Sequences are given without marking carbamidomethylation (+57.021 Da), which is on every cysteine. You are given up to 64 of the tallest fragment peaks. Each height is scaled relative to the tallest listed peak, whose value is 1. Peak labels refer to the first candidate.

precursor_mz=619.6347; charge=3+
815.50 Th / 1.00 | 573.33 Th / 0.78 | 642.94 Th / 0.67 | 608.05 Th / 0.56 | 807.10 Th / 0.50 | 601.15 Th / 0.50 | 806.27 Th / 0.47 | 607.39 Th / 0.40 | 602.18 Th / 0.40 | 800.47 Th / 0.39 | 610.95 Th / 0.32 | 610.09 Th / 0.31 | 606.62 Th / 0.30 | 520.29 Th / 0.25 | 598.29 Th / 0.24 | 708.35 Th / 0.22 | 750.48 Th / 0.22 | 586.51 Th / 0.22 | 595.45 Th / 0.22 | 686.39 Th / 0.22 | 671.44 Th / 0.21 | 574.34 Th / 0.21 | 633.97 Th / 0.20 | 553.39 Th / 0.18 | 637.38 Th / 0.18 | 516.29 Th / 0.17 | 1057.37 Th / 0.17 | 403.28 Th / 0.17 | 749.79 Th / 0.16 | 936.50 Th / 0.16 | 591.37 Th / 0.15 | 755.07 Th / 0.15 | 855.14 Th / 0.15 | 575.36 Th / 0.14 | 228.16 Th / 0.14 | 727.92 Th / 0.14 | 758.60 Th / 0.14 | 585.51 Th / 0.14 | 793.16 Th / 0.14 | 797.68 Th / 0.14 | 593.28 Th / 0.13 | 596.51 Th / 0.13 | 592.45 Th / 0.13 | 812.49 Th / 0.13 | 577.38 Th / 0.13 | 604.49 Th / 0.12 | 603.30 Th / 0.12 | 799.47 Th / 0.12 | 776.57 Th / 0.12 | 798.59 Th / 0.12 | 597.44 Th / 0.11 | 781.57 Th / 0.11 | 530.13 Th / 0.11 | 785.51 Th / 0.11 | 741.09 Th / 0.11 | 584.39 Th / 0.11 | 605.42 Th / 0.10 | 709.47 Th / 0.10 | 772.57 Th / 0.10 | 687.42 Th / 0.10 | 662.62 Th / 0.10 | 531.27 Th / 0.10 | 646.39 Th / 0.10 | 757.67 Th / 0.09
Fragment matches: 228.16 -> b2, 403.28 -> y3, 516.29 -> y4, 573.33 -> y5, 574.34 -> y5 iso1, 586.51 -> b10^2+, 591.37 -> b5, 598.29 -> y10^2+, 633.97 -> y11^2+ or b11-H2O^2+, 642.94 -> b11^2+, 671.44 -> b12^2+, 686.39 -> y6, 687.42 -> y6 iso1, 727.92 -> b13^2+, 785.51 -> b14^2+, 793.16 -> b7, 800.47 -> y7, 815.50 -> y14^2+, 1057.37 -> b9
Candidate: NIM(ox)DTAMTYNLGLDLR [about even, 50%] or NIMDTAM(ox)TYNLGLDLR [about even, 45%]

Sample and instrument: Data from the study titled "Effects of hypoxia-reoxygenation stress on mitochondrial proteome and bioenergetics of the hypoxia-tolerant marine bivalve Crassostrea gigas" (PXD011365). Organism of origin: Magallana gigas. Experimental condition: material: gill mitochondria; extract: phosphoprotein-enriched mitochondrial proteins. Proteins were digested with trypsin. The fragment scans are low resolution (about ±0.5 m/z).